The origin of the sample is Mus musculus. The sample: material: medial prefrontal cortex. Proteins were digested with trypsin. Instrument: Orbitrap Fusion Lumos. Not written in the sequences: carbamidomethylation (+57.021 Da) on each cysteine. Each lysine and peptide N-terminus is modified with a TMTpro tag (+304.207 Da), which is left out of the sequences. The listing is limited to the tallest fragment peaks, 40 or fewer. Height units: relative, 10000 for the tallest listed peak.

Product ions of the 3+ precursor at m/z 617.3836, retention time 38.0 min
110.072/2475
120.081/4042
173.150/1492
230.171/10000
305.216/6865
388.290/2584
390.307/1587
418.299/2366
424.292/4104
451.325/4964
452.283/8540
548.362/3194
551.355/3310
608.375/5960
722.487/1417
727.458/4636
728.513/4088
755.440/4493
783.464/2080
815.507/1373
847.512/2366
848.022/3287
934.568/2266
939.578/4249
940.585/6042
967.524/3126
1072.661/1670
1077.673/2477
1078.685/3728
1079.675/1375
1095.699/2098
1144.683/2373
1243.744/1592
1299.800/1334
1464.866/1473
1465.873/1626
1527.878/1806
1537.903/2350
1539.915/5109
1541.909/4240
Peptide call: FVGFPDKK
Estimated probability: 0.99
Also possible: none close
Modified residues: only the fixed ones
Elemental formula: C70[13C]21H143N13[15N]6O20
Calculated mass: 1849.1283 Da
Precursor mass error: +0.3 ppm
Bond coverage: 6 of 7
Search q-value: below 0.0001
Source protein: Hyaluronan and proteoglycan link protein 1 (Hapln1, Q9QUP5)
Species: Mus musculus
Measured neutral mass: 1849.129 Da
Interpreted peaks:
110.072/2475 ?
120.081/4042 imm F
173.150/1492 ?
230.171/10000 ?
305.216/6865 tag ion
388.290/2584 ?
390.307/1587 ?
418.299/2366 ?
424.292/4104 a1
451.325/4964 y1
452.283/8540 b1
548.362/3194 y4++
551.355/3310 b2
608.375/5960 b3
722.487/1417 ?
727.458/4636 ?
728.513/4088 ?
755.440/4493 b4
783.464/2080 ?
815.507/1373 ?
847.512/2366 ?
848.022/3287 ?
934.568/2266 ?
939.578/4249 ?
940.585/6042 ?
967.524/3126 b6
1072.661/1670 ?
1077.673/2477 y4-H2O
1078.685/3728 y4-NH3
1079.675/1375 ?
1095.699/2098 y4
1144.683/2373 ?
1243.744/1592 ?
1299.800/1334 y6
1464.866/1473 ?
1465.873/1626 ?
1527.878/1806 ?
1537.903/2350 ?
1539.915/5109 ?
1541.909/4240 ?